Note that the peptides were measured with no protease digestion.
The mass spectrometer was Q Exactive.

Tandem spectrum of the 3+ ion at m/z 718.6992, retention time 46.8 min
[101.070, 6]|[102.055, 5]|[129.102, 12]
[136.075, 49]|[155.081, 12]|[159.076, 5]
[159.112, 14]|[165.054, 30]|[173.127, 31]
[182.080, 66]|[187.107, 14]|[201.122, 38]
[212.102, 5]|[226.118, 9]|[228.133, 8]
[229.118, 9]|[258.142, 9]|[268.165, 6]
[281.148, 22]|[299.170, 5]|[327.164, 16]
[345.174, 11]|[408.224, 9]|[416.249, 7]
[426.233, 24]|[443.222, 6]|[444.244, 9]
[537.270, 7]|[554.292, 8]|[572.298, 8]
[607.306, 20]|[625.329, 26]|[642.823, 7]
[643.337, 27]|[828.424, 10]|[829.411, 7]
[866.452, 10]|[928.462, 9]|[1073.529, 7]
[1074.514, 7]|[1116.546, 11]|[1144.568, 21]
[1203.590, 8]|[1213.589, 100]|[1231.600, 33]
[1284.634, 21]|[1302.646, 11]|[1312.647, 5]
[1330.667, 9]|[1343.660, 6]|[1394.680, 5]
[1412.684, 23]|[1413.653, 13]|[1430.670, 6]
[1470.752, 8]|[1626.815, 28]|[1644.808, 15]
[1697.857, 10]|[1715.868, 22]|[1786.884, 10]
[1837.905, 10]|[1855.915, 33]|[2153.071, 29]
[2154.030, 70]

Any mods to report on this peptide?
The answer is no.

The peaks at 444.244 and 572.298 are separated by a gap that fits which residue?
The gap comes to 128.054. The residue that fits is glutamine (Q), residue mass 128.059.

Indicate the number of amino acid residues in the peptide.
22 residues long.

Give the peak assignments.
182.080 (y1 +Y), 281.148 (y2 +V), 554.292 (y11 2+), 201.122 (b2 +SL), 258.142 (b3 +G), 345.174 (b4 +S), 444.244 (b5 +V), 572.298 (b6 +Q), 643.337 (b7 +A), 1470.752 (b15), 1644.808 (b17 +SS), 1715.868 (b18 +A), 1786.884 (b19 +A), 327.164 (b4-H2O), 426.233 (b5-H2O), 625.329 (b7-H2O), 1626.815 (b17-H2O), 1697.857 (b18-H2O), 1855.915 (b20-H2O), 928.462 (b20-H2O 2+), 173.127 (a2), 416.249 (a5), 159.076 (internal-SA), 159.112 (internal-SV-CO), 187.107 (internal-SV), 228.133 (internal-VQ), 299.170 (internal-VQA), 101.070 (Imm-Q), 136.075 (Imm-Y)

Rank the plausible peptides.
SLGSVQAPSYGARPVSSAASVY
Estimated probability: 99%

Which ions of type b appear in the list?
b2, b3, b4, b5, b6, b7, b15, b17, b18 and b19.